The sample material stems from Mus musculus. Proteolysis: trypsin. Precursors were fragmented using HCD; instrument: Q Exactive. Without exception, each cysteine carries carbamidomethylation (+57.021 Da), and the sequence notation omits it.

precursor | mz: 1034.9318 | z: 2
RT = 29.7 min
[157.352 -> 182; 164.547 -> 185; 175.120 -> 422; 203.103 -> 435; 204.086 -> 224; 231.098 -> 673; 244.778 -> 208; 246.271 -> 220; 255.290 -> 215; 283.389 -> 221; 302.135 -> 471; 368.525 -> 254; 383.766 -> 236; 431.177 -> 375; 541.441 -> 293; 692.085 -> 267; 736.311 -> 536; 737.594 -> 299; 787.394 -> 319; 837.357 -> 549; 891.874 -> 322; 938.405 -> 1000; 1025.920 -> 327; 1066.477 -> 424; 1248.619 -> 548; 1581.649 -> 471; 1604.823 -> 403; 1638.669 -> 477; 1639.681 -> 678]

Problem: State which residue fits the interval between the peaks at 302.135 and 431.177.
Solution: Between the peaks lies a gap of 129.042, matching glutamate (E), for which the residue mass is 129.043.

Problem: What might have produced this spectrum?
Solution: TEAEGGDDDLQTTEEDTSR
How sure: firm

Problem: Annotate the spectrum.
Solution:
- y1, 175.120
- a2, 203.103
- b2, 231.098
- b3, 302.135
- b4, 431.177
- y6, 736.311
- y7, 837.357
- y8, 938.405
- p-18^2+, 1025.920
- y14, 1581.649
- y15, 1638.669
- y15 13C, 1639.681